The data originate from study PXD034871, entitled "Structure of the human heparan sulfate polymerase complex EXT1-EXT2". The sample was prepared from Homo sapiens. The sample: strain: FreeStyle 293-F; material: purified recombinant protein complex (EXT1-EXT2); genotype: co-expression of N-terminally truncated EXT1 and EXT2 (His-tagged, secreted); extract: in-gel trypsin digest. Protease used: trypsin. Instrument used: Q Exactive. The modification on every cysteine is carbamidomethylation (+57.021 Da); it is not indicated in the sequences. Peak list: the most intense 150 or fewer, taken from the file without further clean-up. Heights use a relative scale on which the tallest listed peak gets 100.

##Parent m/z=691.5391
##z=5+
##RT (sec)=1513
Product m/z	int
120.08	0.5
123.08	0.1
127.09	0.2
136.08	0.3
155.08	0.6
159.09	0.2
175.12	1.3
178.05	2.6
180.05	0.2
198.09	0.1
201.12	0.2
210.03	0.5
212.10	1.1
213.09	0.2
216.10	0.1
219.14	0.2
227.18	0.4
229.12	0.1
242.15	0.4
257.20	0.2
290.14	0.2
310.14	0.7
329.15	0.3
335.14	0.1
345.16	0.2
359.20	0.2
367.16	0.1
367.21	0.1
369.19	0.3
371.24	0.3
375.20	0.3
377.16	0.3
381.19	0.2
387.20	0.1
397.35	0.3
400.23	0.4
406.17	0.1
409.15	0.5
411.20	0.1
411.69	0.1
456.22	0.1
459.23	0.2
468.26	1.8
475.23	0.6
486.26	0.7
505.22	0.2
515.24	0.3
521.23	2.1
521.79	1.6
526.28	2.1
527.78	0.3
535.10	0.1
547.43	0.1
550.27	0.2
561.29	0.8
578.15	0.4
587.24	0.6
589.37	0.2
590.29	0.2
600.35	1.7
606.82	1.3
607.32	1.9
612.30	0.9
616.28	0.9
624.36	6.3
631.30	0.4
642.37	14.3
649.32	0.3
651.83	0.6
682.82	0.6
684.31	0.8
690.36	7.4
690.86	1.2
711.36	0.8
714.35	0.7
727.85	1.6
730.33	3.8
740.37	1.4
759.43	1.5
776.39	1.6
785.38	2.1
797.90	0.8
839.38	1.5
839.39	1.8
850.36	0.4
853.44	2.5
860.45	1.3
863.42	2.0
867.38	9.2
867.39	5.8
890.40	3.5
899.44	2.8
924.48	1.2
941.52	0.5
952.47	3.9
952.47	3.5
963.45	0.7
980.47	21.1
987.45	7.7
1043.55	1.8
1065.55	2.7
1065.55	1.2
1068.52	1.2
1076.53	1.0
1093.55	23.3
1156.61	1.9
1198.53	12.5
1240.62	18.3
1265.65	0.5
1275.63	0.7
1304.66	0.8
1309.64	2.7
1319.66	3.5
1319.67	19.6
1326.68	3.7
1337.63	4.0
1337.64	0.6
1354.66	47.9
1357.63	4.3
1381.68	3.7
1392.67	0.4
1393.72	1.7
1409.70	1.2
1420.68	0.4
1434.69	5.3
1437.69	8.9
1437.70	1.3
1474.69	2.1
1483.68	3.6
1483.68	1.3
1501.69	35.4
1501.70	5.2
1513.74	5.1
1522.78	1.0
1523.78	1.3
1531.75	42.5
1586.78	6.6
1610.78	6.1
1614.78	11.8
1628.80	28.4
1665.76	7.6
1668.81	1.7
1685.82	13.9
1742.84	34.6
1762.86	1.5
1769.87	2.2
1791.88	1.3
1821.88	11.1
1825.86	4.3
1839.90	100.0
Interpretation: WDRGTNHLLFNM(ox)LPGGPPDYNTALDVPRDR
Estimated confidence: 99%
Formula: C152H229N45O46S; Calculated mass: 3452.6684 Da; Mass error: -2.7 ppm; Explained intensity: 73%; Bond coverage: 21 of 29; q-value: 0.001; Protein: Exostosin-2 (EXT2, Q93063); Precursor neutral mass: 3452.659 Da; Residues whose order the peaks leave open: W1-T5, A23-D25, V26-R28
Peak labels:
mz,ion
1839.90,y17+
1354.66,b11+
1531.75,y13+
1742.84,y16+
1628.80,y14+
1093.55,b9+
980.47,b8+
1319.67,y11+
1240.62,b10+
642.37,y5+
1685.82,y15+
1614.78,b13+
1821.88,y17-H2O+
1586.78,a13+
624.36,y5-H2O+
1610.78,y14-H2O+
867.39,b7+
1434.69,y12+
1501.70,b12+
1513.74,y13-H2O+
1337.63,b11-NH3+
730.33,b6+
1326.68,a11+
952.47,a8+
526.28,y4-NH3+
521.23,internal PGGPPD
863.42,y16-NH3++
1156.61,y10+
839.39,a7+
468.26,internal DVPR
1668.81,y15-NH3+
521.79,y9++
740.37,y6-NH3+
1483.68,b12-H2O+
1437.70,b12-CH4SO+
175.12,y1+
1065.55,a9+
924.48,y8-NH3+
212.10,internal PGG
1076.53,b9-NH3+
616.28,b5+
612.30,b10-NH3++
963.45,b8-NH3+
310.14,internal PPD
651.83,y11-NH3++
155.08,internal PG
587.24,internal PPDYN
120.08,imm F
409.15,internal FNM(ox)
941.52,y8+
227.18,internal LL
850.36,b7-NH3+
369.19,internal PRD
136.08,imm Y
375.20,internal LFN
329.15,internal DRG
590.29,b15+++
290.14,y2+
213.09,internal PD
127.09,internal PG-CO
159.09,imm W
201.12,internal LD-CO
229.12,internal LD
198.09,internal TN-H2O
216.10,internal TN